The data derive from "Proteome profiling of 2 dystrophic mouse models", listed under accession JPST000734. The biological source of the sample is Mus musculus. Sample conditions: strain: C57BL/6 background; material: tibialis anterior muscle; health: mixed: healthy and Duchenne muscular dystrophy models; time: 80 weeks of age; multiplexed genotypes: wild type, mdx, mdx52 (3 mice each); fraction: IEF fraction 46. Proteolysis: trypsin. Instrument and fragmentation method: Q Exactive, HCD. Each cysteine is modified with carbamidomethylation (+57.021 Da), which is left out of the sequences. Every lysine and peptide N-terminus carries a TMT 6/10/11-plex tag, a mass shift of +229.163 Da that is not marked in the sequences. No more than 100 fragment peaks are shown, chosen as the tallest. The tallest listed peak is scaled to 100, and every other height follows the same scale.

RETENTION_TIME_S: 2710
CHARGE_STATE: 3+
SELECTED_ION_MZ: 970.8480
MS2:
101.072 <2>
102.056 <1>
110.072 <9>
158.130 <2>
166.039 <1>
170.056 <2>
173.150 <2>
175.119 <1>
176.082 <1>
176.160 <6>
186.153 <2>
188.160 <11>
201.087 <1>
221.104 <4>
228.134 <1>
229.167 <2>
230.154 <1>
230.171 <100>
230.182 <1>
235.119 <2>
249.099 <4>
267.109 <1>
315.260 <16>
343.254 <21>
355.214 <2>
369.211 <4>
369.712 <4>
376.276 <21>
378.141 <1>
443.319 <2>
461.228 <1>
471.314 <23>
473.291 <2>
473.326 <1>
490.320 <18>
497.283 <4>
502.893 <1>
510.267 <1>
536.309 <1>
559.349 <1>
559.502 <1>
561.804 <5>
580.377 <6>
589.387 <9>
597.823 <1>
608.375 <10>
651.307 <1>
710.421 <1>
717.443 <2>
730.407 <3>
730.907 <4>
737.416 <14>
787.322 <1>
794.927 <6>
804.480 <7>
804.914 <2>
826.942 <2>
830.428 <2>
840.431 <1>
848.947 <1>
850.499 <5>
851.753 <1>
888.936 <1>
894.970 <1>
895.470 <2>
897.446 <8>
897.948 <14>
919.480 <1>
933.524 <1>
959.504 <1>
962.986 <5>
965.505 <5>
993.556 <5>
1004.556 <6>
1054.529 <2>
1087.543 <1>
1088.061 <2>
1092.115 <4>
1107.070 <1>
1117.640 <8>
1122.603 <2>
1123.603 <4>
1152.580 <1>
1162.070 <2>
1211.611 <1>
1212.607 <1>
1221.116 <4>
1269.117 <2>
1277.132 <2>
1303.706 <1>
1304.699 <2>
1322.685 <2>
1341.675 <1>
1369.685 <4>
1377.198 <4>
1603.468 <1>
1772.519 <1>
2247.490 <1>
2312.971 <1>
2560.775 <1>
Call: IQHELE[Methyl]EAEERADIAESQVNK, about even; or LQHELE[Methyl]EAEERADIAESQVNK, about even
I/L variants: identical fragment masses.
Measured neutral mass: 2909.522 Da
Fragment ions, assuming the first: imm(Q) at 101.072; imm(E) at 102.056; imm(H) at 110.072; internal EA at 201.087; internal QV at 228.134; tag ion at 230.171; internal HE-18 at 249.099; internal HE at 267.109; a(1) at 315.260; b(1) at 343.254; b(4)^2+ at 369.211; y(1) at 376.276; a(2) at 443.319; b(2) at 471.314; y(2)-17 at 473.291; y(2) at 490.320; b(6)^2+ at 497.283; b(7)^2+ at 561.804; a(3) at 580.377; y(3) at 589.387; b(3) at 608.375; y(4) at 717.443; y(11)^2+ at 730.407; y(11)^2+ iso1 at 730.907; b(4) at 737.416; y(12)^2+ at 794.927; y(5) at 804.480; b(5) at 850.499; b(13)-17^2+ at 888.936; y(14)^2+ at 894.970; y(14)^2+ iso1 at 895.470; b(13)^2+ at 897.446; b(13)^2+ iso1 at 897.948; y(6) at 933.524; b(6) at 993.556; y(7) at 1004.556; y(8) at 1117.640; b(7) at 1122.603; b(18)-18^2+ at 1152.580; y(19)-18^2+ at 1211.611; y(10) at 1303.706; y(10) iso1 at 1304.699; b(9) at 1322.685